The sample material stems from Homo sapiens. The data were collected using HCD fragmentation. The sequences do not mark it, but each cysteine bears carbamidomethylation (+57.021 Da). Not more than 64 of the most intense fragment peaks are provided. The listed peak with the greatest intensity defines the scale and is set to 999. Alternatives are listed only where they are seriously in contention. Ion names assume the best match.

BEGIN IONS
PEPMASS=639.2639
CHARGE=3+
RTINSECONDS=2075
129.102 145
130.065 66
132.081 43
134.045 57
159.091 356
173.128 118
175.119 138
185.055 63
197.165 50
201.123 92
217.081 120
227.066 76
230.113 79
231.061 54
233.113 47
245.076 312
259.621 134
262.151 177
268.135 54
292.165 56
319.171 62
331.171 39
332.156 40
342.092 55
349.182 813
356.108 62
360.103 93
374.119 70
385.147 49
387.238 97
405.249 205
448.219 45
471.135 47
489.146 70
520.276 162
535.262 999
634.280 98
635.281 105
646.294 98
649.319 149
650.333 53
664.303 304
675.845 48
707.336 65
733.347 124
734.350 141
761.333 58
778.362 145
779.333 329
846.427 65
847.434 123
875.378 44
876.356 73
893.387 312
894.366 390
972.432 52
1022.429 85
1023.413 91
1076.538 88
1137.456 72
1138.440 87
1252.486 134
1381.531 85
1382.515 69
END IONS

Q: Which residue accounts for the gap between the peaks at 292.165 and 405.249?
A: The gap is 113.084, which matches leucine or isoleucine (L/I), residue mass 113.084.

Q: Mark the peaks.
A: imm. W (159.091); y1 (175.119); DE-CO internal (217.081); DE-H2O internal (227.066); DD internal (231.061); DE internal (245.076); y4-NH3++ (259.621); y2 (262.151); y4++ (268.135); b2 (292.165); y3-H2O (331.171); y3-NH3 (332.156); DED-H2O internal (342.092); y3 (349.182); DEE-H2O internal (356.108); DED internal (360.103); DEE internal (374.119); b3-H2O (387.238); b3 (405.249); DEED internal (489.146); b4 (520.276); y4 (535.262); y5-H2O (646.294); b5 (649.319); y5 (664.303); b6-NH3 (761.333); b6 (778.362); y6 (779.333); b7-H2O (875.378); b7-NH3 (876.356); b7 (893.387); y7 (894.366); b8 (1022.429); b9 (1137.456); b10 (1252.486); b11 (1381.531)

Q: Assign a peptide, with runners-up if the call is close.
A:
* KYIDEEDEDDEWSSR | firm

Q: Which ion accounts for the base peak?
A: m/z 535.262 represents y4, namely the last 4 residues (WSSR), charge 1+.

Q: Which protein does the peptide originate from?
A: Rap guanine nucleotide exchange factor 5 (RAPGEF5, Q92565), residues 38 to 52.

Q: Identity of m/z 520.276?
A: It is b4 at m/z 520.276: the first 4 residues (KYID), charge 1+.